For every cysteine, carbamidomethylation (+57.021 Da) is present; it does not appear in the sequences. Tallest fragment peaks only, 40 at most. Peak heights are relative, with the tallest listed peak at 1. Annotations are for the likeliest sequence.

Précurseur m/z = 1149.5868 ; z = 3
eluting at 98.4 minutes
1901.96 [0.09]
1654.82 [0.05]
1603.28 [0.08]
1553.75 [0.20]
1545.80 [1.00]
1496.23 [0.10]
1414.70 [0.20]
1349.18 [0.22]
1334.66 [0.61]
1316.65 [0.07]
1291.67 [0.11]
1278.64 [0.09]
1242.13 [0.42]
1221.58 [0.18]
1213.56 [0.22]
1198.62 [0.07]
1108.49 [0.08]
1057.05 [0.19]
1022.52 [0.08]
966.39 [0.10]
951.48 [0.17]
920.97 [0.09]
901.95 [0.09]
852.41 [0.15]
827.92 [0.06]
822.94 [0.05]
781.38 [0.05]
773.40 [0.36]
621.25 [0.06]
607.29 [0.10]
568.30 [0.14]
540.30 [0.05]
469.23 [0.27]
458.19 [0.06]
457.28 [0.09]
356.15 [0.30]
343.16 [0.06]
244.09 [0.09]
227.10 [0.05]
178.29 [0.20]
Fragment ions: 781.38 (y6+), 852.41 (y7+ +A), 951.48 (y8+ +V), 1022.52 (y9+ +A), 1278.64 (y11+ +QQ), 1545.80 (y14+ +PAV), 773.40 (y14++), 822.94 (y15++ +V), 1057.05 (y19++), 1108.49 (b12+), 1221.58 (b13+ +L), 1334.66 (b14+ +I), 1901.96 (b19+), 1316.65 (b14-H2O+), 227.10 (PE internal), 356.15 (PEE internal), 469.23 (IPEE internal), 568.30 (PEELV internal)
Putative IDs:
1. MTGGGFGGCIVALIPEELVPAVQQAVAEQYE[+14.0157]AK (very low)
2. MTGGGFGGCIVALIPEELVPAVQQAVAE[+14.0157]QYEAK (very low)
Precursor neutral mass: 3445.739 Da

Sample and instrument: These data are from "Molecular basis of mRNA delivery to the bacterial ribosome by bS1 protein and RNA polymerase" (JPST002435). The sample analysed here came from Escherichia coli. Experimental condition: fraction: peptide SEC fraction 5. The protease used was trypsin. Fragmentation by HCD; spectra measured on Orbitrap Fusion Lumos.